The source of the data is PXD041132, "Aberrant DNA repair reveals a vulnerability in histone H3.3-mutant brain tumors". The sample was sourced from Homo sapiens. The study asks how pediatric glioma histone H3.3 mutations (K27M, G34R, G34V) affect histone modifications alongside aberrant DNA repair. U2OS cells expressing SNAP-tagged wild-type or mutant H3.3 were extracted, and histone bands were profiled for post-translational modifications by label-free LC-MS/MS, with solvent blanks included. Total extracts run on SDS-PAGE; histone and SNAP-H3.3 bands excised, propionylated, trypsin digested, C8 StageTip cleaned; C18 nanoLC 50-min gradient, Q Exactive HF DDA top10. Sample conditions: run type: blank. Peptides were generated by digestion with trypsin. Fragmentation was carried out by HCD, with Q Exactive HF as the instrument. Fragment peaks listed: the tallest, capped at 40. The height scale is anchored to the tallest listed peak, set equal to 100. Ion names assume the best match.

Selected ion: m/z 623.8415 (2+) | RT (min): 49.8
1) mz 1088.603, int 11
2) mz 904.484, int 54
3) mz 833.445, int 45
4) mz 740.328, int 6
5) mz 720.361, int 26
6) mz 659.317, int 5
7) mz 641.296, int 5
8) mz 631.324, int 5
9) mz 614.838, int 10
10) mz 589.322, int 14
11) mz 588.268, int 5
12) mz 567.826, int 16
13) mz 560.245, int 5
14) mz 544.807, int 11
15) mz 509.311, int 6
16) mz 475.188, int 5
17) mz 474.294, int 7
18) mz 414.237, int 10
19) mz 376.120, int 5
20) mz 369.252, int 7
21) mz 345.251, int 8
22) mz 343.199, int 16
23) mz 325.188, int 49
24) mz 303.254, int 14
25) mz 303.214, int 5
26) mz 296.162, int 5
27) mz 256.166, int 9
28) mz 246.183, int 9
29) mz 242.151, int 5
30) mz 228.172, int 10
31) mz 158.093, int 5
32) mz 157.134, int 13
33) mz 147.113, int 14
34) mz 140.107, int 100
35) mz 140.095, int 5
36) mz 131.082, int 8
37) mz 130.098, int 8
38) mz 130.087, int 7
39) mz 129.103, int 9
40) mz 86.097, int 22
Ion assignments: 147.113 [y(1)] | 246.183 [y(2)] | 345.251 [y(3)] | 474.294 [y(4)] | 589.322 [y(5)] | 720.361 [y(6)] | 833.445 [y(7)] | 904.484 [y(8)] | 1088.603 [y(9)] | 544.807 [y(9)²⁺] | 343.199 [b(3)] | 414.237 [b(4)] | 129.103 [y(1)-H2O] | 130.087 [y(1)-NH3] | 228.172 [y(2)-H2O] | 325.188 [b(3)-H2O] | 509.311 [b(5)-H2O] | 131.082 [a(2)] | 614.838 [precursor-H2O²⁺] | 256.166 [int(K[Propionyl]A)] | 369.252 [int(K[Propionyl]AL)] | 376.120 [int(MDE)] | 475.188 [int(MDEV)] | 86.097 [imm L/I]
Best match: GTK[Propionyl]ALMDEVVK (prob. 90%)
Modified residues: propionylation on K3
Mass error: +3.7 ppm
Explained intensity: 64%
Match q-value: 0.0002
From protein: Phosphoglycerate kinase 1 (PGK1, P00558)
Protein's organism: Homo sapiens
Neutral mass: 1245.668 Da